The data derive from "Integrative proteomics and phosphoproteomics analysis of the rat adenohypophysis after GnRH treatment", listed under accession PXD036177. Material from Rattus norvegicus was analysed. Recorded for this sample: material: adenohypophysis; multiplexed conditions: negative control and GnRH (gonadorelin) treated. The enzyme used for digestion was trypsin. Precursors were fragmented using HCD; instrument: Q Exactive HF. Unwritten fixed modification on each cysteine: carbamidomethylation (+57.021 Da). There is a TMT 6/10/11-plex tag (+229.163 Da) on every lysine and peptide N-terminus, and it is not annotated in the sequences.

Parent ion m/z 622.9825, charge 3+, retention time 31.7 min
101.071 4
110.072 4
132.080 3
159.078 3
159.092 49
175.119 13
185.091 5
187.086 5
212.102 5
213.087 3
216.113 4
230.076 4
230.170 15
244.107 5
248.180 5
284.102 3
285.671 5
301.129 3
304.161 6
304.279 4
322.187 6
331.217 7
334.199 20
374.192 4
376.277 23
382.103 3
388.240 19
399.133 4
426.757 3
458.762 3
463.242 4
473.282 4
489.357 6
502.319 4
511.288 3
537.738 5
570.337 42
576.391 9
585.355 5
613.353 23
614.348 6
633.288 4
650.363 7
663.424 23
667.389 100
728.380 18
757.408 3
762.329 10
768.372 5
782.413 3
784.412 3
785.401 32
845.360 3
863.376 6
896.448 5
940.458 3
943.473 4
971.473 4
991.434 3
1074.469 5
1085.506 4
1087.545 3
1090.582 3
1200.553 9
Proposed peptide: TGPQN[+0.9840]GWNDPPALNR (prob. 0.99)
Monoisotopic mass: 1865.9223 Da | Mass error: +1.8 ppm | Intensity explained: 69% | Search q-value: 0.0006 | Protein's organism: Rattus norvegicus | Observed mass: 1865.926 Da
Explained peaks: {"Imm-Q": 101.071, "Imm-W": 159.092, "y1": 175.119, "internal DP-CO": 185.091, "internal DP": 213.087, "internal GW-CO": 216.113, "internal ND": 230.076, "intact tag": 230.170, "internal GW": 244.107, "y5++": 285.671, "internal WN": 301.129, "b1": 331.217, "y6++": 334.199, "b2": 388.240, "y4": 473.282, "y5": 570.337, "a4": 585.355, "b4": 613.353, "y6-NH3": 650.363, "y6": 667.389, "b5": 728.380, "a6": 757.408, "b6-NH3": 768.372, "y7": 782.413, "b6": 785.401, "y8": 896.448, "b7": 971.473, "b8": 1085.506, "b9": 1200.553}